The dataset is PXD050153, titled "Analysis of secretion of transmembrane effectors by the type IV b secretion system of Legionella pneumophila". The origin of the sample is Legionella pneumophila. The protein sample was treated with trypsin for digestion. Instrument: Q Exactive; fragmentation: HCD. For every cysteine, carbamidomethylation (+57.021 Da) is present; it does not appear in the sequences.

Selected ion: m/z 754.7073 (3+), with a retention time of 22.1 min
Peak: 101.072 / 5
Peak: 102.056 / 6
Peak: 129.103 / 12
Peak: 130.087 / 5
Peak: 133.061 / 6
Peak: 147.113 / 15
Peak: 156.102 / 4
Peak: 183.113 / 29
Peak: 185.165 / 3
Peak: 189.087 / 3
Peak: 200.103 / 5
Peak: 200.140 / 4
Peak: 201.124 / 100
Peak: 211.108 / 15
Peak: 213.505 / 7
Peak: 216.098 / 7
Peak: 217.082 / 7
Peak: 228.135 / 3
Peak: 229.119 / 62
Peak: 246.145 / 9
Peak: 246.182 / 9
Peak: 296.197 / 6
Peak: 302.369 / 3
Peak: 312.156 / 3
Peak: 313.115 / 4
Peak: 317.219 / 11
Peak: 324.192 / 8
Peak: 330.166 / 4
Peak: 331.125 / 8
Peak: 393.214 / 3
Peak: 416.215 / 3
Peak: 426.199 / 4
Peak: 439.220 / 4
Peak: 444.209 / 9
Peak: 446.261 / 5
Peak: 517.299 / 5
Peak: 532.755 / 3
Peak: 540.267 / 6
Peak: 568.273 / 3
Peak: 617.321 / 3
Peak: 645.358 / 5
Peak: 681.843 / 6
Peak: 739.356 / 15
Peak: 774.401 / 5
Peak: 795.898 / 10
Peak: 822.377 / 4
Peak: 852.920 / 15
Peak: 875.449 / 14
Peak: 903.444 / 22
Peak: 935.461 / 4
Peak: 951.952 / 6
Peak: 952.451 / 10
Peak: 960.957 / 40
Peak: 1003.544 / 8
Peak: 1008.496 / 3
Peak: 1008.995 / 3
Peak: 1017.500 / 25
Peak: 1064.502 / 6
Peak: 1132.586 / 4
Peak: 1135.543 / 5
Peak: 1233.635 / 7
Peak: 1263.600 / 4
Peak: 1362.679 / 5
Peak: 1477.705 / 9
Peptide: EVIDTNIDETEKTEQAEAVK, probability 0.99
PTMs: none
Elemental formula: C94H156N24O40
Theoretical neutral mass: 2261.0911 Da
Intensity explained: 84%
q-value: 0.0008
Peak annotations:
Peak: 101.072 / 5 "imm Q"
Peak: 102.056 / 6 "a1"
Peak: 129.103 / 12 "y1-H2O"
Peak: 130.087 / 5 "y1-NH3"
Peak: 133.061 / 6 "none"
Peak: 147.113 / 15 "y1"
Peak: 156.102 / 4 "none"
Peak: 183.113 / 29 "none"
Peak: 185.165 / 3 "none"
Peak: 189.087 / 3 "int(DT-CO)"
Peak: 200.103 / 5 "int(QA)"
Peak: 200.140 / 4 "int(NI-CO)"
Peak: 201.124 / 100 "a2"
Peak: 211.108 / 15 "b2-H2O"
Peak: 213.505 / 7 "none"
Peak: 216.098 / 7 "int(TN)"
Peak: 217.082 / 7 "int(DT)"
Peak: 228.135 / 3 "int(NI)"
Peak: 229.119 / 62 "b2"
Peak: 246.145 / 9 "none"
Peak: 246.182 / 9 "y2"
Peak: 296.197 / 6 "none"
Peak: 302.369 / 3 "none"
Peak: 312.156 / 3 "int(IDT-H2O)"
Peak: 313.115 / 4 "int(DTN-H2O)"
Peak: 317.219 / 11 "y3"
Peak: 324.192 / 8 "b3-H2O"
Peak: 330.166 / 4 "int(IDT)"
Peak: 331.125 / 8 "int(DTN)"
Peak: 393.214 / 3 "none"
Peak: 416.215 / 3 "none"
Peak: 426.199 / 4 "none"
Peak: 439.220 / 4 "b4-H2O"
Peak: 444.209 / 9 "int(IDTN)"
Peak: 446.261 / 5 "y4"
Peak: 517.299 / 5 "y5"
Peak: 532.755 / 3 "none"
Peak: 540.267 / 6 "b5-H2O"
Peak: 568.273 / 3 "none"
Peak: 617.321 / 3 "y11 2+"
Peak: 645.358 / 5 "y6"
Peak: 681.843 / 6 "y12 2+"
Peak: 739.356 / 15 "y13 2+"
Peak: 774.401 / 5 "y7"
Peak: 795.898 / 10 "y14 2+"
Peak: 822.377 / 4 "none"
Peak: 852.920 / 15 "y15 2+"
Peak: 875.449 / 14 "y8"
Peak: 903.444 / 22 "y16 2+"
Peak: 935.461 / 4 "none"
Peak: 951.952 / 6 "y17-H2O 2+"
Peak: 952.451 / 10 "y17-NH3 2+"
Peak: 960.957 / 40 "y17 2+"
Peak: 1003.544 / 8 "y9"
Peak: 1008.496 / 3 "y18-H2O 2+"
Peak: 1008.995 / 3 "y18-NH3 2+"
Peak: 1017.500 / 25 "y18 2+"
Peak: 1064.502 / 6 "none"
Peak: 1132.586 / 4 "y10"
Peak: 1135.543 / 5 "none"
Peak: 1233.635 / 7 "y11"
Peak: 1263.600 / 4 "none"
Peak: 1362.679 / 5 "y12"
Peak: 1477.705 / 9 "y13"